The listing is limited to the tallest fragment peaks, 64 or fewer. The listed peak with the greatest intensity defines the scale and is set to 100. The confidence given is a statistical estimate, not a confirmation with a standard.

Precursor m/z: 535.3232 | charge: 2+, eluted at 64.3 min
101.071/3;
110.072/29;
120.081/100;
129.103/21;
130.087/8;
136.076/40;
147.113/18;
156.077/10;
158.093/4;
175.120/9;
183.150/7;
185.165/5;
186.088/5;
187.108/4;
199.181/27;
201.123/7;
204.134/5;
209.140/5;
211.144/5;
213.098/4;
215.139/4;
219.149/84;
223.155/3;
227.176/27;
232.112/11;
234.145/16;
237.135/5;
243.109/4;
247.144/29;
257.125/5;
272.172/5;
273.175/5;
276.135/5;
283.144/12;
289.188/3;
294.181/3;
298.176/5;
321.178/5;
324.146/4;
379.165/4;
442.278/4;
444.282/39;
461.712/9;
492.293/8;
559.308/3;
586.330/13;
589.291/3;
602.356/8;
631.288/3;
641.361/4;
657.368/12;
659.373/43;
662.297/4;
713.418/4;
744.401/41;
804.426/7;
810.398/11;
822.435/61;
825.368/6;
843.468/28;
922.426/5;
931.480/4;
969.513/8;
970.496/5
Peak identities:
y1-NH3: 158.093
y1: 175.120
a2: 199.181
b2: 227.176
y4: 442.278
y6: 586.330
y7: 657.368
y8: 744.401
y9: 843.468
Top candidate: LLVSAGSPVAR
Certainty: 99%
PTMs: none
Theoretical neutral mass: 1068.6291 Da
Share of listed intensity explained: 19%
Bond coverage: 6 of 10
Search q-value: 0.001
Neutral mass: 1068.632 Da

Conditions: The proteins underwent trypsin digestion. Fragmentation mode: HCD.